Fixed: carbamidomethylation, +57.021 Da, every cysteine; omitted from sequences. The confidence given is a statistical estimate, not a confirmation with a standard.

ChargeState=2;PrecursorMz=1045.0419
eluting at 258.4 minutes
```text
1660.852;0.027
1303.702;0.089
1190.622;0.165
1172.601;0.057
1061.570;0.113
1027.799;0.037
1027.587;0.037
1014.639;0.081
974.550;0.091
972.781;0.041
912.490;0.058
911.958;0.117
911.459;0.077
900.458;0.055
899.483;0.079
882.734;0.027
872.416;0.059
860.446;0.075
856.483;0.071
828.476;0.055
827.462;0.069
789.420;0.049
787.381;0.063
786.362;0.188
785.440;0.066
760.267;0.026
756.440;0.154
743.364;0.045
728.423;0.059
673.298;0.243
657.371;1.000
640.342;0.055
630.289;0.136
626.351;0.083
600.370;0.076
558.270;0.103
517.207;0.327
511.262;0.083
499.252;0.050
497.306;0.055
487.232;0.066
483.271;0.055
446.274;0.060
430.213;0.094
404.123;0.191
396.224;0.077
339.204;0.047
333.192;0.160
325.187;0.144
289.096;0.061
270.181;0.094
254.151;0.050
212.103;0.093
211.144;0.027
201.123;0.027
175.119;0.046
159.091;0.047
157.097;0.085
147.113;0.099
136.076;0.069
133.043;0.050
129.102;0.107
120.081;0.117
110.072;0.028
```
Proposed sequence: (+43.01)-LLCGADLLESFAVPNLWK
Estimated confidence: almost certain
Also possible: none
PTMs: carbamylation on the N-terminus
Theoretical neutral mass: 2088.0714 Da
Error: -1.0 ppm
Intensity explained: 57%
Bond coverage: 15 of 17
Species: Homo sapiens
Peak annotations:
- y1, 147.113
- y2, 333.192
- y3, 446.274
- y5, 657.371
- y6, 756.440
- y8, 974.550
- y9, 1061.570
- y10, 1190.622
- y11, 1303.702
- b1, 157.097
- b2, 270.181
- b3, 430.213
- b4, 487.232
- b5, 558.270
- b6, 673.298
- y5-NH3, 640.342
- y10-H2O, 1172.601
- a1, 129.102
- PN internal, 212.103
- CGA internal, 289.096
- PNL internal, 325.187
- CGAD internal, 404.123
- F immonium, 120.081
- C(cam) immonium, 133.043
- W immonium, 159.091

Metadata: The biological source of the sample is Homo sapiens. Cleavage enzyme: trypsin. Fragmentation by HCD.